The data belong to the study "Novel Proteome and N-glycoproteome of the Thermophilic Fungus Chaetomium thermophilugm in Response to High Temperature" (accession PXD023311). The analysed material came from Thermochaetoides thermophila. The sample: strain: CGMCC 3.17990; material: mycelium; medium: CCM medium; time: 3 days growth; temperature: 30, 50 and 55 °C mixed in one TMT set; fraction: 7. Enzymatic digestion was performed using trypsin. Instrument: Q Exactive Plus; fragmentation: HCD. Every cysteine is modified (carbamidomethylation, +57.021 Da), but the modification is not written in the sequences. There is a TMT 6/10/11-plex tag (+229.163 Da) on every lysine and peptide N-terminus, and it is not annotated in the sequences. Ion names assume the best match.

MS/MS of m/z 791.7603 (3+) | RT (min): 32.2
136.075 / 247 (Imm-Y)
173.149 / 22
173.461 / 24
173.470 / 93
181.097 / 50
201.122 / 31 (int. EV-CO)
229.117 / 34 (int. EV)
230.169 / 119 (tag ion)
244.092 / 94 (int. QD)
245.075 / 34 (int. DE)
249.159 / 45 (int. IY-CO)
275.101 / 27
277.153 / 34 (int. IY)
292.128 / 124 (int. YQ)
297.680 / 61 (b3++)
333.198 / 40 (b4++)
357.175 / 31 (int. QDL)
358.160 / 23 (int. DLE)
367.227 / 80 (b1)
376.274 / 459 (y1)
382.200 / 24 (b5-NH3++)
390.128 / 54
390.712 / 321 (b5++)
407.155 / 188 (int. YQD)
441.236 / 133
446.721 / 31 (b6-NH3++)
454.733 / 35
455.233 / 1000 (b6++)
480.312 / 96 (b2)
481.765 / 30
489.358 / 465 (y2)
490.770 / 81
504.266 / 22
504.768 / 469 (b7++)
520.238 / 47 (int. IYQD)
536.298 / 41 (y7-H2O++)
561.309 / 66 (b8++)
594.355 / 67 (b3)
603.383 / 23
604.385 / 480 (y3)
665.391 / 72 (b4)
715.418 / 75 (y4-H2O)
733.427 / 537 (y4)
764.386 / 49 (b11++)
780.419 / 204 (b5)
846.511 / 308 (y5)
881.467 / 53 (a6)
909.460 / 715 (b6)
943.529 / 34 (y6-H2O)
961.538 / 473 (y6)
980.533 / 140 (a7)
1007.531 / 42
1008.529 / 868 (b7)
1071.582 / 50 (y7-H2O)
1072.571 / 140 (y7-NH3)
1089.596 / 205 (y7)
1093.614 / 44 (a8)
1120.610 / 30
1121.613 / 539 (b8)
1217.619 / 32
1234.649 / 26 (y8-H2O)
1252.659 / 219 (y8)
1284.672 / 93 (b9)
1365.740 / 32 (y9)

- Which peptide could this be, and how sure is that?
  HINADEVIYQDLEDLK (confidence 99%)

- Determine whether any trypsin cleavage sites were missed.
  There are none.

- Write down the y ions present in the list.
  y1, y2, y3, y4, y5, y6, y7, y8 and y9.